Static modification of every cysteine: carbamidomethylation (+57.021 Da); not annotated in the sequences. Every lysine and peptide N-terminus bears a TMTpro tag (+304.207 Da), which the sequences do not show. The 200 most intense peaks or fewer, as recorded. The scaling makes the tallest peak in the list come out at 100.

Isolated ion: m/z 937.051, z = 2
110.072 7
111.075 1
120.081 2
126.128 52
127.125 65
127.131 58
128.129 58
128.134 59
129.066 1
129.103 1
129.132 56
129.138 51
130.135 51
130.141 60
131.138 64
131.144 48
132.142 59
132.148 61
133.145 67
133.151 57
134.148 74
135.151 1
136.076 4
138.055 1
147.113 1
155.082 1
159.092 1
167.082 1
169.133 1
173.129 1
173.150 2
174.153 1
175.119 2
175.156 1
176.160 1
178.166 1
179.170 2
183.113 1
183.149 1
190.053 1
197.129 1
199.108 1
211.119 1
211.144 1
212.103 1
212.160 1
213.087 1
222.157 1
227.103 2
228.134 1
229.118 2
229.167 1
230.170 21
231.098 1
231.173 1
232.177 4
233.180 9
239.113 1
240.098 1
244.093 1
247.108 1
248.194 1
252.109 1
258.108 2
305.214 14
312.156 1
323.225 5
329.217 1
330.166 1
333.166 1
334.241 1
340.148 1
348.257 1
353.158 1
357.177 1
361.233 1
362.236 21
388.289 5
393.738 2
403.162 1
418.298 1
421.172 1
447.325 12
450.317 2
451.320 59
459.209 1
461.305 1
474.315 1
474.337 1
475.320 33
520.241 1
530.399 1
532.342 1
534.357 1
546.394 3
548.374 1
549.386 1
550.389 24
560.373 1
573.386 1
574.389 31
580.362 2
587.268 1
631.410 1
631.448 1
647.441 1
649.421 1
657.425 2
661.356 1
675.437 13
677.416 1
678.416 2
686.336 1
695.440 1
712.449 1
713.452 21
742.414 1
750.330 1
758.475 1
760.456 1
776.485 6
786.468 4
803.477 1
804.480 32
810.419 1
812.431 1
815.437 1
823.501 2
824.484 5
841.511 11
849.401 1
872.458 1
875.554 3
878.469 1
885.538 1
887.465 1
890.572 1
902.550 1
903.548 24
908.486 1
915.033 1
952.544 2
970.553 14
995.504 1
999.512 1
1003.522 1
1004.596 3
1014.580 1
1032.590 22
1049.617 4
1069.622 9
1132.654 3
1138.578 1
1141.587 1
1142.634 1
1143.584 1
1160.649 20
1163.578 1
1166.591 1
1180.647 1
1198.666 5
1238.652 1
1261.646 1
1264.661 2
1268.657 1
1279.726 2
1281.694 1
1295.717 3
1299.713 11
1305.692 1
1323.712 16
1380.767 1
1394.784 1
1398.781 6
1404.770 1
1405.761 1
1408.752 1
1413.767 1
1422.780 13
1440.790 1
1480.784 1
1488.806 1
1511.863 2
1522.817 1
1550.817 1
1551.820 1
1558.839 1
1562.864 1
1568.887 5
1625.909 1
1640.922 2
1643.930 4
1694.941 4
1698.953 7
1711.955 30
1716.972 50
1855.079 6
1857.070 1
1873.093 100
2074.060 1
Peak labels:
* 451.320 = y1 +K
* 550.389 = y2 +V
* 713.452 = y3 +Y
* 841.511 = y4 +Q
* 970.553 = y5 +E
* 1069.622 = y6 +V
* 1198.666 = y7 +E
* 1299.713 = y8 +T
* 1398.781 = y9 +V
* 1511.863 = y10 +I
* 362.236 = b1 +G
* 475.320 = b2 +I
* 574.389 = b3 +V
* 675.437 = b4 +T
* 804.480 = b5 +E
* 903.548 = b6 +V
* 1032.590 = b7 +E
* 1160.649 = b8 +Q
* 1323.712 = b9 +Y
* 1422.780 = b10 +V
* 695.440 = y3-18
* 823.501 = y4-18
* 824.484 = y4-17
* 952.544 = y5-18
* 1180.647 = y7-18
* 1281.694 = y8-18
* 1380.767 = y9-18
* 657.425 = b4-18
* 786.468 = b5-18
* 885.538 = b6-18
* 1014.580 = b7-18
* 1142.634 = b8-18
* 1305.692 = b9-18
* 1404.770 = b10-18
* 1405.761 = b10-17
* 334.241 = a1
* 447.325 = a2
* 546.394 = a3
* 647.441 = a4
* 776.485 = a5
* 875.554 = a6
* 1004.596 = a7
* 1132.654 = a8
* 1295.717 = a9
* 1394.784 = a10
* 1873.093 = precursor
* 213.087 = internal-TE-18
* 229.118 = internal-EV
* 231.098 = internal-TE
* 240.098 = internal-EQ-18
* 258.108 = internal-EQ
* 312.156 = internal-VTE-18
* 330.166 = internal-VTE
* 357.177 = internal-VEQ
* 403.162 = internal-EQY-18
* 421.172 = internal-EQY
* 459.209 = internal-TEVE
* 520.241 = internal-VEQY
* 136.076 = imm. Y
* 305.214 = tag ion
* 126.128 = reporter
* 127.125 = reporter
* 127.131 = reporter
* 128.129 = reporter
* 128.134 = reporter
* 129.132 = reporter
* 129.138 = reporter
* 130.135 = reporter
* 130.141 = reporter
* 131.138 = reporter
* 131.144 = reporter
* 132.142 = reporter
* 132.148 = reporter
* 133.145 = reporter
* 133.151 = reporter
* 134.148 = reporter
* 135.151 = reporter
Interpretation: GIVTEVEQYVK
How sure: 99%
Formula: C73[13C]14H143N15[15N]4O25
Monoisotopic mass: 1872.0854 Da
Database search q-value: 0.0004
From protein: Dynein heavy chain, cytosolic (DYNC1H1, A0A9F3QUA9)
Protein positions: 1044-1054
Protein's organism: Python bivittatus

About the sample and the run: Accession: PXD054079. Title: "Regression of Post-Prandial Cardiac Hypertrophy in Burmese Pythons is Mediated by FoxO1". Material from Python bivittatus was analysed. Recorded for this sample: material: heart ventricle tissue; mixed: pooled feeding timepoints (TMT multiplex). The protease here was trypsin. Acquisition instrument: Q Exactive HF-X. The peak lists were processed by MaxQuant, which moves fragments of known charge to their 1+ m/z.